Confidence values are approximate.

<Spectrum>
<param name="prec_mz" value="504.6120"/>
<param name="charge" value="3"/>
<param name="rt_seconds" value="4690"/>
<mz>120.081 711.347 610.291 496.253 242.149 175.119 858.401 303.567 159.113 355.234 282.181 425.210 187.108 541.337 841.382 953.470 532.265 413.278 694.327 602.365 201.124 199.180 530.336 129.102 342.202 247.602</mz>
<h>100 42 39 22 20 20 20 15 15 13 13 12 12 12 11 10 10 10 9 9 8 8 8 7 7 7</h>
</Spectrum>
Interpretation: VSIIQLFTNASYR, probability 99%
Modified residues: none
Molecular formula: C69H110N18O20
Calculated monoisotopic mass: 1510.8144 Da
Mass error: -0.1 ppm
Share of listed intensity explained: 84%
Bond coverage: 9 of 12
From protein: Solute carrier family 2, facilitated glucose transporter member 2 (SLC2A2, P58351)
Organism: Bos taurus
Precursor neutral mass: 1510.814 Da
Assignments: imm(F) 120.081; a2 159.113; y1 175.119; b2 187.108; internal-SI 201.124; internal-IQ 242.149; b3-18 282.181; internal-IIQ 355.234; b4 413.278; y3 425.210; y4 496.253; b5 541.337; y5 610.291; y6-17 694.327; y6 711.347; y7-17 841.382; y7 858.401; y8-18 953.470

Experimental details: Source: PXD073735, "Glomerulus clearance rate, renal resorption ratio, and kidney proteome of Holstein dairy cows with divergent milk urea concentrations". Sample species: Bos taurus. Recorded for this sample: strain: German Holstein; material: kidney cortex and medulla; medium: total mixed ration, 15% crude protein. The digest was prepared with trypsin. The data come from Q Exactive HF.